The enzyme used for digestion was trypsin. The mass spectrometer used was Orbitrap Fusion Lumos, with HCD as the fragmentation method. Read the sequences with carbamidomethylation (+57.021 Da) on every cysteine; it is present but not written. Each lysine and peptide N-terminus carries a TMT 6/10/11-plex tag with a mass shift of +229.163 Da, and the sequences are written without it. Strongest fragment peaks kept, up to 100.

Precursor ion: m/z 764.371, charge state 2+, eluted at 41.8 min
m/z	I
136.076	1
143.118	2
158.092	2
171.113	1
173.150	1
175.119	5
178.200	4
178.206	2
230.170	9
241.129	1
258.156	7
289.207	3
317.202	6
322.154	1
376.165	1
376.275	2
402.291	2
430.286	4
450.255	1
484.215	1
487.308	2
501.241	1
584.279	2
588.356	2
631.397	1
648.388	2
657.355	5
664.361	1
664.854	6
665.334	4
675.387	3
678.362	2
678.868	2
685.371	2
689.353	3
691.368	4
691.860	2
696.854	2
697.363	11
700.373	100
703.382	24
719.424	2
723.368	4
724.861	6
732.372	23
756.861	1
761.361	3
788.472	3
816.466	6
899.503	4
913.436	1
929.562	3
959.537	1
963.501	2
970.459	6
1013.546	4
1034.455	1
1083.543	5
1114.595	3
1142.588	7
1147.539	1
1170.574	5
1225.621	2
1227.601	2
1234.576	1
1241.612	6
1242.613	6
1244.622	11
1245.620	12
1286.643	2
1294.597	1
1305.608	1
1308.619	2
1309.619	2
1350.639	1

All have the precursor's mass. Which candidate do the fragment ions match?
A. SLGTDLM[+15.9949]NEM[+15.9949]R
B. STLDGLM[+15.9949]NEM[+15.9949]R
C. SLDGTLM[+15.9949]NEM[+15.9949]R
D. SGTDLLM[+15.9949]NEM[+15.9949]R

A
How many b and y ions match? 9 for A, 6 for B, 7 for C and 6 for D.

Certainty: 99%
Annotation:
| m/z | ion |
|---|---|
| 158.092 | y1-NH3 |
| 175.119 | y1 |
| 230.170 | whole tag |
| 258.156 | y2-CH4SO |
| 289.207 | a1 |
| 317.202 | b1 |
| 322.154 | y2 |
| 402.291 | a2 |
| 430.286 | b2 |
| 487.308 | b3 |
| 501.241 | y4-CH4SO |
| 588.356 | b4 |
| 675.387 | a5 |
| 685.371 | b5-H2O |
| 703.382 | b5 |
| 732.372 | p-CH4SO++ |
| 761.361 | y6-CH4SO |
| 788.472 | a6 |
| 816.466 | b6 |
| 899.503 | b7-CH4SO |
| 963.501 | b7 |
| 1013.546 | b8-CH4SO |
| 1034.455 | y9-CH4SO |
| 1142.588 | b9-CH4SO |
| 1147.539 | y10-CH4SO |